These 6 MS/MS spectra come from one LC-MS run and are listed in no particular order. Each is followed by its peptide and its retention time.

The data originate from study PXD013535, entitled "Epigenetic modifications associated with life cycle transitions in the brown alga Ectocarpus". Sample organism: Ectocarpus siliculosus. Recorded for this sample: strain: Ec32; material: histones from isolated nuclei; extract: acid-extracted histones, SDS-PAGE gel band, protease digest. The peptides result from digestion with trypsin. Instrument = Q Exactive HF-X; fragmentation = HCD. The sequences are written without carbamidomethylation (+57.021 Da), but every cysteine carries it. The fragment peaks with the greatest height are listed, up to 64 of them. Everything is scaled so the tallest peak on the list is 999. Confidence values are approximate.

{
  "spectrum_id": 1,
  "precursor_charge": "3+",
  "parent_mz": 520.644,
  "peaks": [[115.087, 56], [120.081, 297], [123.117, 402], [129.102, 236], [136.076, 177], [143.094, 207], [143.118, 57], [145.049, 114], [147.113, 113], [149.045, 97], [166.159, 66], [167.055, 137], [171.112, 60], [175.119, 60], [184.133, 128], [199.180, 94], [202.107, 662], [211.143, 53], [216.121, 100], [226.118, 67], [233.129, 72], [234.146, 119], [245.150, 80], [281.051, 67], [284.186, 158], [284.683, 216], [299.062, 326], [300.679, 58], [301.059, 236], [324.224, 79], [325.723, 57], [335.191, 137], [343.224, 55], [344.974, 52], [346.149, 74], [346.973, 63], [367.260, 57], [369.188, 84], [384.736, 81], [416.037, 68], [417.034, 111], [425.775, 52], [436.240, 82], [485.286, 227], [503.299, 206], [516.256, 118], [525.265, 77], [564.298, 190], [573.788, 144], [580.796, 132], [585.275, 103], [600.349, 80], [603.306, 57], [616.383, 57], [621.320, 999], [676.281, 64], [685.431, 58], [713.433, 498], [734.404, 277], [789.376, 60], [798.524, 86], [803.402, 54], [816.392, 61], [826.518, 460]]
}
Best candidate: GGFKLPLLIGGATTSK
Match probability: 0.99
Fragment ions:
147.113 → y1 +K
234.146 → y2 +S
335.191 → y3 +T
436.240 → y4 +T
564.298 → y6 +GA
621.320 → y7 +G
734.404 → y8 +I
503.299 → b5
600.349 → b6 +P
300.679 → b6 2+
713.433 → b7 +L
826.518 → b8 +L
129.102 → y1-H2O
603.306 → y7-H2O
485.286 → b5-H2O
798.524 → a8
120.081 → imm. F
Elution time: 69.4 minutes

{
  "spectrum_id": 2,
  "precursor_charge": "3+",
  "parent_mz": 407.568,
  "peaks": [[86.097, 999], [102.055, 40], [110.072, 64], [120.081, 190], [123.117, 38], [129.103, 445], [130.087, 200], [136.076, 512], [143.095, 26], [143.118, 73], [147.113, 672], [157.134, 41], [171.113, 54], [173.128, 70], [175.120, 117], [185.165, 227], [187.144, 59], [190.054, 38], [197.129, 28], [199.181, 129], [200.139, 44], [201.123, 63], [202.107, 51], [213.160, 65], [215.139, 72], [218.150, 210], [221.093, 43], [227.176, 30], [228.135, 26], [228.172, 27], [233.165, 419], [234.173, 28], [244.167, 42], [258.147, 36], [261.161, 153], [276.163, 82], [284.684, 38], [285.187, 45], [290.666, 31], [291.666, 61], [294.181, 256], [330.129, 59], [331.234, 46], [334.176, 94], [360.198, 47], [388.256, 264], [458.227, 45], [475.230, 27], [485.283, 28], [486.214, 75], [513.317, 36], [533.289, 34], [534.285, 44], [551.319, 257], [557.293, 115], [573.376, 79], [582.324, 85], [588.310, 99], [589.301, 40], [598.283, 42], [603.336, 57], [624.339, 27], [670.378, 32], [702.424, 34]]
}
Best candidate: VKEEAIYGLAK
Match probability: 0.99
Fragment ions:
147.113 → y1 +K
218.150 → y2 +A
331.234 → y3 +L
388.256 → y4 +G
551.319 → y5 +Y
276.163 → y5 2+
228.172 → b2 +VK
557.293 → b5 +EEA
670.378 → b6 +I
129.103 → y1-H2O
130.087 → y1-NH3
200.139 → y2-H2O
201.123 → y2-NH3
143.118 → int(GL-CO)
171.113 → int(GL)
221.093 → int(YG)
258.147 → int(KE)
330.129 → int(EEA)
334.176 → int(IYG)
458.227 → int(KEEA)
86.097 → imm. L/I
102.055 → imm. E
136.076 → imm. Y
Elution time: 38.0 minutes

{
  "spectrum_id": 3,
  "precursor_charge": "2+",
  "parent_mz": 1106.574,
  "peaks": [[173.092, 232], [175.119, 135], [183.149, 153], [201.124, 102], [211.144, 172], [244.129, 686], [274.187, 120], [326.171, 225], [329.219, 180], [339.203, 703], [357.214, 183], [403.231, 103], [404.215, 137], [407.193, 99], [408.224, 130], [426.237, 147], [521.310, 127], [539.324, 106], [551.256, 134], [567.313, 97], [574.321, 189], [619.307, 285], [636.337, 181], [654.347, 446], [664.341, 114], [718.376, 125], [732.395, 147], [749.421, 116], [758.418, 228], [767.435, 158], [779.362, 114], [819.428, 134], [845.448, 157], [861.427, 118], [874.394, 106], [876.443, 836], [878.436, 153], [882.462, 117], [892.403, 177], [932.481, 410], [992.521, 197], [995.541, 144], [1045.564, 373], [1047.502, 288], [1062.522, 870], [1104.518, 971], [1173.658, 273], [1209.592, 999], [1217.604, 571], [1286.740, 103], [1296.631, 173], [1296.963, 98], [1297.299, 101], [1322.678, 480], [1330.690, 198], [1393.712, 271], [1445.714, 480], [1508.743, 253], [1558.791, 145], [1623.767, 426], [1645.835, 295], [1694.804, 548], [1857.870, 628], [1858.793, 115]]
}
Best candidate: DLPLQSIDIIGGEESAGLDAAK
Match probability: 0.99
Fragment ions:
404.215 → y4
574.321 → y6 +GL
732.395 → y8 +SA
861.427 → y9 +E
1047.502 → y11 +GE
1104.518 → y12 +G
1217.604 → y13 +I
1330.690 → y14 +I
1445.714 → y15 +D
1558.791 → y16 +I
1645.835 → y17 +S
992.521 → y20 2+ +PLQ
326.171 → b3 +DLP
567.313 → b5 +LQ
654.347 → b6 +S
767.435 → b7 +I
882.462 → b8 +D
995.541 → b9 +I
878.436 → y18-H2O 2+
636.337 → b6-H2O
749.421 → b7-H2O
201.124 → a2
539.324 → a5
339.203 → int(PLQ)
426.237 → int(PLQS)
Probably mixed in: TAAIYADDALFWGTVSEEVR, 2+, precursor 1107.54. Ions: b2 173.092, y1 175.119, b3 244.129, y2 274.187, b4 357.214, y3 403.231, y5 619.307, y6 718.376, y7 819.428, y8 876.443, b9 892.403, y9 1062.522, y10 1209.592, y11 1322.678, y12 1393.712, y13 1508.743, y14 1623.767, y15 1694.804, y16 1857.870
Elution time: 92.7 minutes

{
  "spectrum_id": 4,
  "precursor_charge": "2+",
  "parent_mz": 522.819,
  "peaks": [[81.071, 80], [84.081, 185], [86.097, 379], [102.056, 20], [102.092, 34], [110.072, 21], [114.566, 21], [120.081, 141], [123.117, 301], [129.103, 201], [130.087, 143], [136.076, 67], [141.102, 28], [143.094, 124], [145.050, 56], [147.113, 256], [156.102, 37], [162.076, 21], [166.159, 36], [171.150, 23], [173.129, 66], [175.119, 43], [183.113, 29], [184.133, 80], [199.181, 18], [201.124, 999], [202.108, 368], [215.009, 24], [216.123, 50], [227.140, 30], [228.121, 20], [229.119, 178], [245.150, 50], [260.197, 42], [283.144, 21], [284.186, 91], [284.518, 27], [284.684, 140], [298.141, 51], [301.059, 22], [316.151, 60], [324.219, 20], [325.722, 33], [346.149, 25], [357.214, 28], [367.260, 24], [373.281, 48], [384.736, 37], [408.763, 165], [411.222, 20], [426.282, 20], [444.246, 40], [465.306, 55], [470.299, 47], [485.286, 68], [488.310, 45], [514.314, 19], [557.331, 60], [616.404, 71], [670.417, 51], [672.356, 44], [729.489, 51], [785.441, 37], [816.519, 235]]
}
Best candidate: DISLKDLLK
Match probability: 0.99
Fragment ions:
147.113 → y1 +K
260.197 → y2 +L
373.281 → y3 +L
488.310 → y4 +D
616.404 → y5 +K
729.489 → y6 +L
816.519 → y7 +S
408.763 → y7 2+
465.306 → y8 2+ +I
229.119 → b2 +DI
316.151 → b3 +S
557.331 → b5 +LK
672.356 → b6 +D
785.441 → b7 +L
129.103 → y1-H2O
130.087 → y1-NH3
470.299 → y4-H2O
298.141 → b3-H2O
411.222 → b4-H2O
201.124 → a2
357.214 → int(LKD)
444.246 → int(SLKD)
84.081 → imm. K-NH3
86.097 → imm. L/I
Elution time: 69.3 minutes

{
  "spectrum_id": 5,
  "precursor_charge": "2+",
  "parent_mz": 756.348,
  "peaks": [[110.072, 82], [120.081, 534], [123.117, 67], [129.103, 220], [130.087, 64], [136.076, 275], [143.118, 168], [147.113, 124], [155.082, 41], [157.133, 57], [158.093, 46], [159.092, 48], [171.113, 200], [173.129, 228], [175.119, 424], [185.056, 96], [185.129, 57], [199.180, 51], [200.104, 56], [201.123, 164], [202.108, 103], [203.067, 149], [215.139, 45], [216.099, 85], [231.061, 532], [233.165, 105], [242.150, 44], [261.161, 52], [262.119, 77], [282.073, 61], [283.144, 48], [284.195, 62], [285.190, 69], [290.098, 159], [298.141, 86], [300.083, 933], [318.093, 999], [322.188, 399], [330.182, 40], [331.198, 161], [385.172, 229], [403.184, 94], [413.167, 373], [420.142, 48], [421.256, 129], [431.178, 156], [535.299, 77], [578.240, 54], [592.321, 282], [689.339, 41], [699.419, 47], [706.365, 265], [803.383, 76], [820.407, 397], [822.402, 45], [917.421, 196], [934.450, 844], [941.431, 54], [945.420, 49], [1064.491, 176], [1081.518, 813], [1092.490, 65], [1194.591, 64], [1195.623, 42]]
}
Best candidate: DDSLFNNNGNVFR
Match probability: 0.99
Fragment ions:
175.119 → y1 +R
322.188 → y2 +F
421.256 → y3 +V
535.299 → y4 +N
592.321 → y5 +G
706.365 → y6 +N
820.407 → y7 +N
934.450 → y8 +N
1081.518 → y9 +F
231.061 → b2 +DD
318.093 → b3 +S
431.178 → b4 +L
158.093 → y1-NH3
689.339 → y6-NH3
803.383 → y7-NH3
917.421 → y8-NH3
1064.491 → y9-NH3
300.083 → b3-H2O
413.167 → b4-H2O
203.067 → a2
290.098 → a3
403.184 → a4
173.129 → int(SL-CO)
201.123 → int(SL)
233.165 → int(LF-CO)
261.161 → int(LF)
262.119 → int(FN)
120.081 → imm. F
Elution time: 68.5 minutes

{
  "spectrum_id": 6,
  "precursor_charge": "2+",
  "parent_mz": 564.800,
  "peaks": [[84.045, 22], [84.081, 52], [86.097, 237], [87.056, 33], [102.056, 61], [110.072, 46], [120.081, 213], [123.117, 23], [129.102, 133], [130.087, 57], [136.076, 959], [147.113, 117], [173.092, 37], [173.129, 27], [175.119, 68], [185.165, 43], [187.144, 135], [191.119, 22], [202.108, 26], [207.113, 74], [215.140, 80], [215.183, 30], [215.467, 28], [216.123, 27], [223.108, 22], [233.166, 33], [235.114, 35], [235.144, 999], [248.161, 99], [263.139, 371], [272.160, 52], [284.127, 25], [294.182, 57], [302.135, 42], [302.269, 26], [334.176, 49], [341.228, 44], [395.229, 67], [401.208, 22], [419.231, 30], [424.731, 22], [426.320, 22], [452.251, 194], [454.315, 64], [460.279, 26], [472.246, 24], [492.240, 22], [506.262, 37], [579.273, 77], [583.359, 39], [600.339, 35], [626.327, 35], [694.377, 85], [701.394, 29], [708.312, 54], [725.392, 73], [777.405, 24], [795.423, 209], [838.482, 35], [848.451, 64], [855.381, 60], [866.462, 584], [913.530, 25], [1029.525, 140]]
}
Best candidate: VYATEIGFTK
Match probability: 0.99
Fragment ions:
147.113 → y1 +K
248.161 → y2 +T
395.229 → y3 +F
452.251 → y4 +G
694.377 → y6 +EI
795.423 → y7 +T
866.462 → y8 +A
1029.525 → y9 +Y
263.139 → b2 +VY
334.176 → b3 +A
129.102 → y1-H2O
130.087 → y1-NH3
848.451 → y8-H2O
424.731 → y8-H2O 2+
506.262 → y9-H2O 2+
235.144 → a2
173.092 → int(AT)
302.135 → int(ATE)
419.231 → int(IGFT)
84.045 → imm. E-H2O
84.081 → imm. K-NH3
86.097 → imm. L/I
102.056 → imm. E
120.081 → imm. F
136.076 → imm. Y
Probably mixed in: RALLESNGNFEEAIK, 3+, precursor 564.30. Ions: b3 341.228, b4 454.315, y4 460.279, b5 583.359
Elution time: 50.4 minutes